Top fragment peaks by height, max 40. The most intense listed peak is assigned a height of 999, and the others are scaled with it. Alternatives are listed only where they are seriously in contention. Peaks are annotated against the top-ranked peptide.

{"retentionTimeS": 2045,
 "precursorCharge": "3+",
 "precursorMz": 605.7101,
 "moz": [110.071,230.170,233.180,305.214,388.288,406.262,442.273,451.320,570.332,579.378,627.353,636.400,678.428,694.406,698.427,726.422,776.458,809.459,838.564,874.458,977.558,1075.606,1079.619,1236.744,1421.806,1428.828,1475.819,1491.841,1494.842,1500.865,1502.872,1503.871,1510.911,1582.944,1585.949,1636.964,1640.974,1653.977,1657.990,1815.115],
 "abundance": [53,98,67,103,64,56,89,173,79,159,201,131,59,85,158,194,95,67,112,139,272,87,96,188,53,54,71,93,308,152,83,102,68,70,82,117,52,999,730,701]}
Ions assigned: 451.320 y1 | 579.378 y2 | 694.406 y3 | 977.558 y6 | 406.262 b1 | 838.564 b2 | 1236.744 b6 | 1815.115 precursor | 305.214 tag ion
Proposed peptide: [TMTpro]-TK[TMTpro]PSVDQK[TMTpro] (confidence 99%)
Mods: a TMTpro tag on the N-terminus, a TMTpro tag on K2 and a TMTpro tag on K8
Molecular formula: C62[13C]21H142N14[15N]6O23
Monoisotopic mass: 1814.1083 Da
Share of listed intensity explained: 28%
Cleavages seen: 5 of 7
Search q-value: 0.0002
Precursor neutral mass: 1814.108 Da
Order not fixed by the main ion series: P3-V5

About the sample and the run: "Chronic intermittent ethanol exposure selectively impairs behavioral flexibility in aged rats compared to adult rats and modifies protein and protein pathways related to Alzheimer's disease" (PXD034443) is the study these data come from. Source organism: Rattus norvegicus. Sample conditions: material: hippocampus; time: aged (70 weeks old at start); tmt mix: ethanol gavage and water gavage rats; fraction: 11. Cleavage enzyme: trypsin. Mass spectrometer used: Q Exactive HF.